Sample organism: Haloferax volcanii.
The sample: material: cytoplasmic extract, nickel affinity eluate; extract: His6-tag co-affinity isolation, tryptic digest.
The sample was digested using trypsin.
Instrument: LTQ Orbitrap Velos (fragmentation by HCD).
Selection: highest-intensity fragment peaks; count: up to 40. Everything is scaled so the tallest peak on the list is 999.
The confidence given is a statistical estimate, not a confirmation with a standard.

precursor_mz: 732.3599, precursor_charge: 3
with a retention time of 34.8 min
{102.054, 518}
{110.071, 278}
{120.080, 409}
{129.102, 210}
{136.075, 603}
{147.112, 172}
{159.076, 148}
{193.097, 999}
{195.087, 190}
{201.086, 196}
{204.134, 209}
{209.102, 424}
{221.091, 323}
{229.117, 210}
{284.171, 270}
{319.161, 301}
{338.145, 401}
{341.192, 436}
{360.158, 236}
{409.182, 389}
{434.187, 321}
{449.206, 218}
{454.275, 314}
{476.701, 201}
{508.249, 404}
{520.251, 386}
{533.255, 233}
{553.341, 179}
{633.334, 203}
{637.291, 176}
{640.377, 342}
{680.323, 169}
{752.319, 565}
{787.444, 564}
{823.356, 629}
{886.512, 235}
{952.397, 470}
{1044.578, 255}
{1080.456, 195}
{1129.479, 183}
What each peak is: {"y1 +K": 147.112, "y2 +H": 284.171, "y3 +G": 341.192, "y4 +L": 454.275, "y5 +V": 553.341, "y6 +S": 640.377, "y7 +F": 787.444, "y8 +V": 886.512, "y10 +SA": 1044.578, "b2 +AH": 209.102, "b3 +E": 338.145, "b4 +A": 409.182, "b5 +V": 508.249, "b6 +E": 637.291, "b7 +D": 752.319, "b8 +A": 823.356, "b9 +E": 952.397, "b9^2": 476.701, "b11 +AG": 1080.456, "y1-H2O": 129.102, "internal-AS": 159.076, "internal-GH": 195.087, "internal-EA": 201.086, "internal-VE": 229.117, "immonium E": 102.054, "immonium H": 110.071, "immonium F": 120.080}
Call: AHEAVEDAEAGASAVFSVLGHK
ID confidence: 99%
Formula: C95H147N27O33; Theoretical neutral mass: 2194.0655 Da; Error: -3.5 ppm; Explained intensity: 67%; Cleavages seen: 18 of 21; Neutral mass: 2194.058 Da; Order not fixed by the main ion series: A1-H2, A10-G11, S13-A14